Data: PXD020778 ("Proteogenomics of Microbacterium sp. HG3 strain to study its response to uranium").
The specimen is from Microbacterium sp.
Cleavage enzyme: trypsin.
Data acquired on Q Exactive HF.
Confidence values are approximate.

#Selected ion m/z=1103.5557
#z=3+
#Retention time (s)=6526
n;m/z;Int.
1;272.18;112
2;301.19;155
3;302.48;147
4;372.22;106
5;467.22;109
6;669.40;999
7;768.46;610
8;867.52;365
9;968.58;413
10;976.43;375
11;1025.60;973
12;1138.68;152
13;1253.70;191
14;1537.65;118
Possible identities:
  LWHDASHEPTFSEYLELDLGTVVPSIAGPK - fairly high, 90%
Modifications: none | Calculated monoisotopic mass: 3307.6401 Da | Mass error: +1.6 ppm | Bonds covered: 11 of 29 | Measured neutral mass: 3307.645 Da
Peaks accounted for:
y3: 301.19
y4: 372.22
y7: 669.40
y8: 768.46
y9: 867.52
y10: 968.58
y11: 1025.60
y12: 1138.68
y13: 1253.70
b8: 976.43
b13: 1537.65
a2: 272.18